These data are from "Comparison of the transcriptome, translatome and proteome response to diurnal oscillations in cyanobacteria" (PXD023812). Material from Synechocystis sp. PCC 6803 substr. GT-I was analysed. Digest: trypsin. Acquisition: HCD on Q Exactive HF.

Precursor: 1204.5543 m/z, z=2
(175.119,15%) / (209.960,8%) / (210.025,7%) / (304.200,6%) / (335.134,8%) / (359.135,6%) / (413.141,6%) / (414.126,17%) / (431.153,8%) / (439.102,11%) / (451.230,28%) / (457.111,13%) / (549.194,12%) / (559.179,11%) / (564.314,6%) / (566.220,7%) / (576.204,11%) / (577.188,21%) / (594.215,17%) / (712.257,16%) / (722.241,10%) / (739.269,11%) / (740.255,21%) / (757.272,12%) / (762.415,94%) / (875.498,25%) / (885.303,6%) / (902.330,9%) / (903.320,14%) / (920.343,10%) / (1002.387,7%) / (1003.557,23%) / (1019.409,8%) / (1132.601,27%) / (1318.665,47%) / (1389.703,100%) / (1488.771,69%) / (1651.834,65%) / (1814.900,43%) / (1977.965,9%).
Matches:
  SGDGNYYYVADAEQLPTIFER (prob. 99%)
Mass error: -1.2 ppm; Matched intensity: 87%; Bonds covered: 13 of 20; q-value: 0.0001; Protein's organism: Synechocystis sp.; Order not shown by the fragments: S1-N5, D11-A12, P16-T17, F19-E20
Peaks accounted for:
  175.119 y1
  335.134 GNY internal
  413.141 b5-H2O
  414.126 b5-NH3
  431.153 b5
  451.230 y3
  564.314 y4
  566.220 a6
  576.204 b6-H2O
  577.188 b6-NH3
  594.215 b6
  739.269 b7-H2O
  740.255 b7-NH3
  757.272 b7
  762.415 y6
  875.498 y7
  902.330 b8-H2O
  903.320 b8-NH3
  920.343 b8
  1002.387 b9-NH3
  1003.557 y8
  1019.409 b9
  1132.601 y9
  1318.665 y11
  1389.703 y12
  1488.771 y13
  1651.834 y14
  1814.900 y15
  1977.965 y16